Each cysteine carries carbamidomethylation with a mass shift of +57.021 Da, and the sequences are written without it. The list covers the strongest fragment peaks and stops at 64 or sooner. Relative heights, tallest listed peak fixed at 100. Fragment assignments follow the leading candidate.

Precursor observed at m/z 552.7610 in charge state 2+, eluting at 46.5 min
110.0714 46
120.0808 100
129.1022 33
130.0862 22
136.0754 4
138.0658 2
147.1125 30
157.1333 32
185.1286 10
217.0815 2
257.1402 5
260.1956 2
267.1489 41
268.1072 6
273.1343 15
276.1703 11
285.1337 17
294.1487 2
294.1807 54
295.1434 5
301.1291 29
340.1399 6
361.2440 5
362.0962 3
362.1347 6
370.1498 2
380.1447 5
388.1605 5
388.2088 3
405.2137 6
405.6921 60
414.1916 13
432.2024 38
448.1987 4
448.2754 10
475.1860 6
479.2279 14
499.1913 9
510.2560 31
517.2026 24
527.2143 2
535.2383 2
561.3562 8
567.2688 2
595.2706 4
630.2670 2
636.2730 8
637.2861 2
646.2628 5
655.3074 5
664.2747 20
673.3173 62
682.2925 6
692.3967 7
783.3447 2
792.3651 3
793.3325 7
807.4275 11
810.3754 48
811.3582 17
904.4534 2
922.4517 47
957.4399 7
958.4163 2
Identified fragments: 147.1125 (y1 +K), 294.1807 (y2 +F), 510.2560 (y4 +SE), 673.3173 (y5 +Y), 810.3754 (y6 +H), 405.6921 (y6(2+)), 957.4399 (y7 +F), 479.2279 (y7(2+)), 295.1434 (b2 +FF), 432.2024 (b3 +H), 595.2706 (b4 +Y), 682.2925 (b5 +S), 958.4163 (b7 +EF), 129.1022 (y1-18), 130.0862 (y1-17), 276.1703 (y2-18), 405.2137 (y3-18), 655.3074 (y5-18), 792.3651 (y6-18), 414.1916 (b3-18), 793.3325 (b6-18), 267.1489 (a2), 567.2688 (a4), 217.0815 (int. SE), 257.1402 (int. FH-28), 273.1343 (int. HY-28), 285.1337 (int. FH), 301.1291 (int. HY), 362.1347 (int. YSE-18), 370.1498 (int. HYS-18), 380.1447 (int. YSE), 388.1605 (int. HYS), 448.1987 (int. FHY), 517.2026 (int. HYSE), 527.2143 (int. YSEF), 110.0714 (imm. H), 120.0808 (imm. F), 136.0754 (imm. Y)
Assignment: FFHYSEFK
Confidence: secure
Mods: none | Formula: C56H69N11O13 | Mass error: -0.2 ppm | Matched intensity: 77% | Cleavages seen: 7 of 7 | Organism: Homo sapiens | Residues whose order the peaks leave open: none

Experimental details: This sample is of Homo sapiens origin. The spectra were recorded with HCD fragmentation.